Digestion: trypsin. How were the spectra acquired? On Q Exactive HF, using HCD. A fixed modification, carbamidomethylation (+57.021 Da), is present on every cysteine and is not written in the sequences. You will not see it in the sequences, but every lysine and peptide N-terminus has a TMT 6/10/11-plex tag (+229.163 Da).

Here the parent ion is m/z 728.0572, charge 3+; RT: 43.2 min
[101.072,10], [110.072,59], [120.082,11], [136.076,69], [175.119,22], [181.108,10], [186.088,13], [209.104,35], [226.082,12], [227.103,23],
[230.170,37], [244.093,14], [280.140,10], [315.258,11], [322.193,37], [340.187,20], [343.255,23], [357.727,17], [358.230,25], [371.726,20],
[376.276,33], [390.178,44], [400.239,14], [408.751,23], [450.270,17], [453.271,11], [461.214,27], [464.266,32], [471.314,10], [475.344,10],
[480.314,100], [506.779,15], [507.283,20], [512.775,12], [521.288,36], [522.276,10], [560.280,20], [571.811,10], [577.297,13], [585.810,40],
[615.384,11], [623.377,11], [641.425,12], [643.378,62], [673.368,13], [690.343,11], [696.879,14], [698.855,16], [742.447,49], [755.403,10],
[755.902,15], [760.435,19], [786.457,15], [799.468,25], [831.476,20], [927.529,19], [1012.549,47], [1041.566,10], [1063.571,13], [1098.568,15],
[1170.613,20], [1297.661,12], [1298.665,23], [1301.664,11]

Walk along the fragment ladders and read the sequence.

The uncharged mass of the precursor at m/z 728.0572 (3+) is 2181.150 Da.

Beginning at water plus a proton (19.018), read the y ions from the C-terminus:
y(n) 390.178: +371.160 = an unassigned stretch
y(n) 461.214: +71.036 = A
y(n) 560.280: +99.066 = V
y(n) 673.368: +113.088 = L/I
y(n) 786.457: +113.089 = L/I
y(n) 1012.549: +226.092 = a gap consistent with E + P
From the final y ion to the whole peptide (MH+): 1169.61 = an unassigned stretch

For the b series, read from the N-terminus and start from a proton (1.007):
b1 343.255: +342.248 = L/I with the terminal +229.16
b2 480.314: +137.059 = H
b3 643.378: +163.064 = Y
b4 742.447: +99.069 = V
b5 799.468: +57.021 = G
b6 927.529: +128.061 = Q
b7 1041.566: +114.037 = N
b8 1170.613: +129.047 = E

So far the sequence reads LHYVGQNE<gap 226.092>LLVA<gap 371.160>, with masses in place of the unread parts. I and L are not distinguished.

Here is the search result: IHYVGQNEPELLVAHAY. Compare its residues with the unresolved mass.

PE weighs 226.095, for the gap of 226.092.
HAY weighs 371.159, for the gap of 371.160.
Whole peptide: calculated 2181.142 Da, measured 2181.150.

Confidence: very high
Peak labels: 101.072 (imm(Q)), 110.072 (imm(H)), 136.076 (imm(Y)), 181.108 (int AH-28), 186.088 (int GQ), 209.104 (int AH), 226.082 (int NE-18), 227.103 (int EP), 230.170 (whole tag), 244.093 (int NE), 280.140 (int AHA), 315.258 (a1), 322.193 (b3^2), 340.187 (int PEL), 343.255 (b1), 371.726 (b4^2), 390.178 (y3), 400.239 (b5^2), 453.271 (int PELL), 461.214 (y4), 464.266 (b6^2), 480.314 (b2), 506.779 (y9^2), 512.775 (b7-17^2), 521.288 (b7^2), 560.280 (y5), 577.297 (b8-17^2), 585.810 (b8^2), 615.384 (a3), 623.377 (int PELLVA), 643.378 (b3), 673.368 (y6), 690.343 (b10-17^2), 698.855 (b10^2), 742.447 (b4), 755.403 (b11^2), 755.902 (b11^2 isotope), 786.457 (y7), 799.468 (b5), 927.529 (b6), 1012.549 (y9), 1041.566 (b7), 1170.613 (b8)